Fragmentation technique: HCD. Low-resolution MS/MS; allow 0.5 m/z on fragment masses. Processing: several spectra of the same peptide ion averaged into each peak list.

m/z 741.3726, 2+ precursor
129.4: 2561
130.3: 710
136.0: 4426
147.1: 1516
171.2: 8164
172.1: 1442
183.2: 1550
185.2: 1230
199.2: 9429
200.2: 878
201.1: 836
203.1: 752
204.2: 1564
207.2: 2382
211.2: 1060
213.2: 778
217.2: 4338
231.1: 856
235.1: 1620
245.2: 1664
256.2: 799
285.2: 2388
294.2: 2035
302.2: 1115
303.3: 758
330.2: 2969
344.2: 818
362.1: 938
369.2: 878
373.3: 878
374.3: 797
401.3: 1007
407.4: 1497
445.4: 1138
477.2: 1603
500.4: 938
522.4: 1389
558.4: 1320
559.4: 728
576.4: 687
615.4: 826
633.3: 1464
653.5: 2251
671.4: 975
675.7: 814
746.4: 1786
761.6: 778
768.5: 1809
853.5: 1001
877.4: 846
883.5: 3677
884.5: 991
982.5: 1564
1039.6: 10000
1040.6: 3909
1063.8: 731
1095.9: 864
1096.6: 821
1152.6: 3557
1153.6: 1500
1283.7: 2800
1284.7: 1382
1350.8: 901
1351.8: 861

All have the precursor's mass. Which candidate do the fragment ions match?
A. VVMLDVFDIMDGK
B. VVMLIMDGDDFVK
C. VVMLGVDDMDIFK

Answer: C

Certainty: near certain
Interpreted peaks: 1039.6 -> y(9), 199.2 -> b(2), 171.2 -> a(2), 1040.6 -> y(9) iso1, 883.5 -> y(7), 1152.6 -> y(10), 330.2 -> b(3), 1283.7 -> y(11), 653.5 -> y(5), 294.2 -> y(2), 768.5 -> y(6), 982.5 -> y(8), 147.1 -> y(1), 1153.6 -> y(10) iso1, 407.4 -> y(3), 522.4 -> y(4), 1284.7 -> y(11) iso1, 302.2 -> a(3), 884.5 -> y(7) iso1, 500.4 -> b(5)